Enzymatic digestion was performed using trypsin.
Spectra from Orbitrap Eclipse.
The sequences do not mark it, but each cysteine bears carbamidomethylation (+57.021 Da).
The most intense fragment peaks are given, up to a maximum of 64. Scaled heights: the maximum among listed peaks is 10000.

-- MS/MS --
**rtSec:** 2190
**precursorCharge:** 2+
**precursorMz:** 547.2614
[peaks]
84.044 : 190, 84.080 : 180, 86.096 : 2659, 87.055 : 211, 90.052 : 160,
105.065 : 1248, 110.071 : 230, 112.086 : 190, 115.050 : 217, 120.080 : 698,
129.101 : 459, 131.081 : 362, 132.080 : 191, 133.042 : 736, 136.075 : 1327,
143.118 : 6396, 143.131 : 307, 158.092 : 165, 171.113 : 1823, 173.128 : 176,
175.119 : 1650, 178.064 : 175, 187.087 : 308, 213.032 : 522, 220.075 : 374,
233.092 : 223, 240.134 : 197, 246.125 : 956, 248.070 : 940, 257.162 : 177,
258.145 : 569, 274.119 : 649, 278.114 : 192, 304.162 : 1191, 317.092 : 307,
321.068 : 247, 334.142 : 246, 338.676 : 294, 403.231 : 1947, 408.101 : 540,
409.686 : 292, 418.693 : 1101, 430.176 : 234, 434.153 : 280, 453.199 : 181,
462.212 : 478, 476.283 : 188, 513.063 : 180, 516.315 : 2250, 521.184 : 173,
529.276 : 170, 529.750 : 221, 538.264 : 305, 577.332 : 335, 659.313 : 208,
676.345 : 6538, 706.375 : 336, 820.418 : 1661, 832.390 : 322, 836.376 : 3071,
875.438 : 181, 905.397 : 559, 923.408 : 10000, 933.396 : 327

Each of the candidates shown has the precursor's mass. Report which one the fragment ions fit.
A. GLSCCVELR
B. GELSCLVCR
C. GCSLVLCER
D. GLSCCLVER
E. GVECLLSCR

The answer is D.

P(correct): 0.99
Annotated peaks: 923.41 [y7+], 676.35 [y5+], 143.12 [a2+], 836.38 [y6+], 86.10 [immonium L/I], 516.32 [y4+], 403.23 [y3+], 171.11 [b2+], 175.12 [y1+], 304.16 [y2+], 418.69 [y6++], 248.07 [internal SC], 133.04 [immonium C(cam)], 258.15 [b3+], 905.40 [y7-H2O+], 408.10 [internal SCC], 462.21 [y7++], 220.08 [internal SC-CO], 338.68 [y5++], 409.69 [y6-H2O++], 434.15 [internal CCL], 321.07 [internal CC], 659.31 [y5-NH3+], 240.13 [b3-H2O+], 84.04 [immonium E-H2O], 112.09 [immonium R-NH3], 453.20 [y7-H2O++], 521.18 [internal LSCC], 158.09 [y1-NH3+]